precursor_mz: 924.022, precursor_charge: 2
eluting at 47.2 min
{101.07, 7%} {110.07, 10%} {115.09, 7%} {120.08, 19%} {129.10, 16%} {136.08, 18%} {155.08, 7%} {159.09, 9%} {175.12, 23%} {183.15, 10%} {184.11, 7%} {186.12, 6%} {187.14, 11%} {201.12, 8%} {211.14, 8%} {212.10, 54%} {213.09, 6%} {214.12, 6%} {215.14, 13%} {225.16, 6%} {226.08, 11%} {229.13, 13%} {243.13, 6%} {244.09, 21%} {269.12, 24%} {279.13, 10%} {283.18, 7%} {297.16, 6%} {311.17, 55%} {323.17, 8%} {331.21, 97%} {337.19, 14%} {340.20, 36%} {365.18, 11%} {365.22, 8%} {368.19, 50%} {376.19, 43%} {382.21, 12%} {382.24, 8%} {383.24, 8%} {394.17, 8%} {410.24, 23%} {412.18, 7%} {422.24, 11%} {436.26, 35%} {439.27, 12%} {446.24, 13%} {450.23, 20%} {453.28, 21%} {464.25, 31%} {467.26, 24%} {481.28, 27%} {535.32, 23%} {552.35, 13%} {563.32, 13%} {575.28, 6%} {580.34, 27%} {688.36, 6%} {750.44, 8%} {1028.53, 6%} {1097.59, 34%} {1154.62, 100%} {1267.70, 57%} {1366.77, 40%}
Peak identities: 175.12 = y1 +R | 331.21 = y3 +GV | 446.24 = y4 +D | 575.28 = y5 +E | 688.36 = y6 +I | 1097.59 = y10 | 1154.62 = y11 +G | 1267.70 = y12 +I | 1366.77 = y13 +V | 382.21 = b4 | 481.28 = b5 +V | 580.34 = b6 +V | 365.18 = b4-NH3 | 464.25 = b5-NH3 | 563.32 = b6-NH3 | 453.28 = a5 | 552.35 = a6 | 155.08 = GP internal | 184.11 = PN-CO internal | 186.12 = NV-CO internal | 212.10 = PN internal | 214.12 = NV internal | 215.14 = IE-CO internal | 243.13 = IE internal | 269.12 = GPN internal | 311.17 = PNV internal | 368.19 = GPNV internal | 410.24 = PNVV internal
Interpretation: IGPNVVIGPNVVIEDGVR - 99%
Modified residues: none
Chemical formula: C82H139N23O25
Theoretical neutral mass: 1846.0312 Da
Backbone bonds with an ion: 10 of 17
Observed mass: 1846.029 Da
Order not shown by the fragments: I1-N4, P9-V12, G16-V17

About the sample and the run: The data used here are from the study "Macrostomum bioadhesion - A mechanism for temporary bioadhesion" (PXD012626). The sample was obtained from Macrostomum lignano. The protein sample was treated with trypsin for digestion. Setup: Q Exactive, HCD.